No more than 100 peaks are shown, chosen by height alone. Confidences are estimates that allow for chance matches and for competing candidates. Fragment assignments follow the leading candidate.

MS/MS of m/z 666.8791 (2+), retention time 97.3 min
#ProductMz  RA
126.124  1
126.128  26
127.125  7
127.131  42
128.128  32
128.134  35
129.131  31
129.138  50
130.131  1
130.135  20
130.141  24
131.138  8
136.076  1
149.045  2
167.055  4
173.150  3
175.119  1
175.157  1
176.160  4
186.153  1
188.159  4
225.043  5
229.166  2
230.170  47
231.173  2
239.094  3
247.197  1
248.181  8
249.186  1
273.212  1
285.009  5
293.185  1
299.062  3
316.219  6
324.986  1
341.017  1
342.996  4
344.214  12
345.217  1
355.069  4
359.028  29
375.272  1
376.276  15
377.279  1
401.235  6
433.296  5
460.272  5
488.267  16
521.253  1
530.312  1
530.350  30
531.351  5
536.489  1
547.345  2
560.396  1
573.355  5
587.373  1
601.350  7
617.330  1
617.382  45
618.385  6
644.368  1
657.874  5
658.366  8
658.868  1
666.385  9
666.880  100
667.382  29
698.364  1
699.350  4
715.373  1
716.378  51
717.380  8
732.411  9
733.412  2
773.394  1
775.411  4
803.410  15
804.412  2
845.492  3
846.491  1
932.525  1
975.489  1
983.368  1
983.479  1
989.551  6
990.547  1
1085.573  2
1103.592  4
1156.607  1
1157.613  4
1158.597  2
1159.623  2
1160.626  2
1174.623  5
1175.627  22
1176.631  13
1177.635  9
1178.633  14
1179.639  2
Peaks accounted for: 376.276 (y_1) | 433.296 (y_2) | 530.350 (y_3) | 617.382 (y_4) | 732.411 (y_5) | 845.492 (y_6) | 932.525 (y_7) | 989.551 (y_8) | 344.214 (b_1) | 401.235 (b_2) | 488.267 (b_3) | 601.350 (b_4) | 716.378 (b_5) | 803.410 (b_6) | 698.364 (b_5-H2O) | 699.350 (b_5-NH3) | 316.219 (a_1) | 460.272 (a_3) | 573.355 (a_4) | 775.411 (a_6) | 657.874 (p-H2O^2+) | 658.366 (p-NH3^2+) | 666.880 (p^2+) | 230.170 (cleaved tag) | 126.124 (tag reporter) | 126.128 (tag reporter) | 127.125 (tag reporter) | 127.131 (tag reporter) | 128.128 (tag reporter) | 128.134 (tag reporter) | 129.131 (tag reporter) | 129.138 (tag reporter) | 130.131 (tag reporter) | 130.135 (tag reporter) | 130.141 (tag reporter) | 131.138 (tag reporter) | 231.173 (cleaved tag isotope) | 345.217 (b_1 isotope) | 377.279 (y_1 isotope) | 531.351 (y_3 isotope) | 618.385 (y_4 isotope) | 658.868 (p-NH3^2+ isotope) | 667.382 (p^2+ isotope) | 717.380 (b_5 isotope) | 733.412 (y_5 isotope) | 804.412 (b_6 isotope) | 846.491 (y_6 isotope) | 990.547 (y_8 isotope)
Peptide candidates: {"(tmt)-NGSLDSPGK(tmt)": 0.99}
PTMs: a TMT 6/10/11-plex tag on the N-terminus and a TMT 6/10/11-plex tag on K9
Chemical formula: C51[13C]8H99N13[15N]2O19
Calculated monoisotopic mass: 1331.7451 Da
Share of listed intensity explained: 79%
Bond coverage: 8 of 8
Protein match: Nuclear migration protein nudC (NUDC, Q9Y266)
Protein positions: 134-142
Protein's organism: Homo sapiens

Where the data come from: organism=Homo sapiens. Conditions of this sample: material: lung tissue; clinical group: never-smoker lung adenocarcinoma without EGFR or ALK alteration; extract: tryptic peptides, high-pH reversed-phase fraction, global proteome; fraction: 12. Digested with trypsin. Data were collected with HCD fragmentation on Q Exactive.